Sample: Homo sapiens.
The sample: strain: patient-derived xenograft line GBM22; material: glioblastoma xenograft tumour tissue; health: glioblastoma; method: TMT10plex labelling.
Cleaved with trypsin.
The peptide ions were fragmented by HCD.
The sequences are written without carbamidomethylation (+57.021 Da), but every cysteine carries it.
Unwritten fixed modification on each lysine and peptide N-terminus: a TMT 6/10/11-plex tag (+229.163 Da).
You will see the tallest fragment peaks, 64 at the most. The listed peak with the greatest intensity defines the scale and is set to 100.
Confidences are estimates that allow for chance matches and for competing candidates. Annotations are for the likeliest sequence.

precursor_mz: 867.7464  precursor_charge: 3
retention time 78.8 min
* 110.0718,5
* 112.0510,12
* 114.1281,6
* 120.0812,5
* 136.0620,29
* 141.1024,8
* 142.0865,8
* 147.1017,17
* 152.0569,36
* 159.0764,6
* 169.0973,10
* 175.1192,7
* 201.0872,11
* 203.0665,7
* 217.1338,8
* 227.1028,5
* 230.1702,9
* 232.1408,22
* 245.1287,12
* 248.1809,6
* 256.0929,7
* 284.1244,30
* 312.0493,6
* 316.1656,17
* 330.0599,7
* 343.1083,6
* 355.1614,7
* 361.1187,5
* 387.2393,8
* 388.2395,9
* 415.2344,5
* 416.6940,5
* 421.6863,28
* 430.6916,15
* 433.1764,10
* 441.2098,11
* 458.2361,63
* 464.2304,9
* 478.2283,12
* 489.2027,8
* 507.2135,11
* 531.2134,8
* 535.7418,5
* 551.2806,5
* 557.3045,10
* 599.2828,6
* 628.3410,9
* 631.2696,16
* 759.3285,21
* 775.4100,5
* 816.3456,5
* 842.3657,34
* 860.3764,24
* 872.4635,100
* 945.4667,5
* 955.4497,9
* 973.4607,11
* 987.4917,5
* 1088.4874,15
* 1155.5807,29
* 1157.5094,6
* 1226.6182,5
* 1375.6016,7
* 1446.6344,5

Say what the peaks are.
175.1192 (y1), 232.1408 (y2), 458.2361 (y4), 557.3045 (y5), 628.3410 (y6), 775.4100 (y7), 872.4635 (y8), 987.4917 (y9), 1155.5807 (y11), 1226.6182 (y12), 388.2395 (b2), 631.2696 (b3), 759.3285 (b4), 860.3764 (b5), 973.4607 (b6), 1088.4874 (b7), 1375.6016 (b10), 1446.6344 (b11), 441.2098 (y4-NH3), 842.3657 (b5-H2O), 955.4497 (b6-H2O), 1157.5094 (b8-H2O), 945.4667 (a6), 141.1024 (internal-AP-CO), 159.0764 (internal-SA), 169.0973 (internal-AP), 201.0872 (internal-AE), 203.0665 (internal-DS), 217.1338 (internal-PF-CO), 227.1028 (internal-PE), 245.1287 (internal-PF), 284.1244 (internal-PAD), 316.1656 (internal-PFA), 355.1614 (internal-APAD), 415.2344 (internal-PFAV), 599.2828 (internal-PADPFA), 120.0812 (imm F), 230.1702 (tag ion)

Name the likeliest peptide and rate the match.
SAY(ph)QTIDSAEAPADPFAVPEGR
Match confidence: 0.99
Lower-ranked matches: -

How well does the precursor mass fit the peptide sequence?
Expected m/z 867.7406; deviation +6.7 ppm.

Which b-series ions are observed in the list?
b2, b3, b4, b5, b6, b7, b10 and b11.

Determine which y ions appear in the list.
y1, y2, y4, y5, y6, y7, y8, y9, y11 and y12.

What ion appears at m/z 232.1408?
Peak at m/z 232.1408, assigned y2: the last 2 residues (GR), charge 1+.